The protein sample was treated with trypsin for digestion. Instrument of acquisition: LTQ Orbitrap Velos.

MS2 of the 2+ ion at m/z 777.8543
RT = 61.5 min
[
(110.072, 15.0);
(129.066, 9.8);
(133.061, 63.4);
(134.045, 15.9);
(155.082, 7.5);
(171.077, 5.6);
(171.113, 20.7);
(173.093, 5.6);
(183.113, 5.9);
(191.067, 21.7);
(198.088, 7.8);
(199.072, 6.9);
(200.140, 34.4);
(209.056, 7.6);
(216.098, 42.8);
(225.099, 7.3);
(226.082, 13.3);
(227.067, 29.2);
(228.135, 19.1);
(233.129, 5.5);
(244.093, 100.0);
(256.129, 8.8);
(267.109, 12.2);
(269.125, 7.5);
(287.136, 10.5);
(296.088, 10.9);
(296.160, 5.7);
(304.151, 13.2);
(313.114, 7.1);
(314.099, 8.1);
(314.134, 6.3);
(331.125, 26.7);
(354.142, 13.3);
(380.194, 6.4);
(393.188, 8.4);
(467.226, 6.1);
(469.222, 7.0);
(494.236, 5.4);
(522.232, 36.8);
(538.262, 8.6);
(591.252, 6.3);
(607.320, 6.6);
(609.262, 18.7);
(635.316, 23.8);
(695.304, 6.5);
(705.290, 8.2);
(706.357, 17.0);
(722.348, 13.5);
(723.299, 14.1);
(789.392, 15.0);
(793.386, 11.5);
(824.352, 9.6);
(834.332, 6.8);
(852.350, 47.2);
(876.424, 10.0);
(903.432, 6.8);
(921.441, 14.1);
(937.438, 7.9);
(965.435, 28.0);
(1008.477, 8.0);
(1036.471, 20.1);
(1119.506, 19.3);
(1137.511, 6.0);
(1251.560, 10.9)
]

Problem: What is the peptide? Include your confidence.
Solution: DQSPASHEIATNLGD (99%)

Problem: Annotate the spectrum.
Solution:
110.07 H immonium
134.05 y1+
155.08 int(AT-H2O)
171.11 int(LG)
173.09 int(AT)
191.07 y2+
200.14 int(NL-CO)
216.10 a2+
225.10 int(SH)
226.08 b2-H2O+
227.07 b2-NH3+
228.14 int(NL)
244.09 b2+
256.13 int(SPA)
267.11 int(HE)
269.13 int(ATN-H2O)
287.14 int(ATN)
304.15 y3+
313.11 b3-H2O+
314.10 b3-NH3+
331.13 b3+
354.14 int(SHE)
380.19 int(HEI)
393.19 int(PASH)
467.23 int(SHEI)
522.23 int(PASHE)
635.32 int(PASHEI)
705.29 b7-H2O+
824.35 a8+
834.33 b8-H2O+
852.35 b8+
937.44 a9+
965.44 b9+
1008.48 a10+
1036.47 b10+
1119.51 b11-H2O+
1137.51 b11+
1251.56 b12+

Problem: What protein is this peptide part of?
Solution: Alpha-1-antitrypsin 1-1 (Serpina1a, P07758), residues 36 to 50 (other genes whose proteins hold it: 4).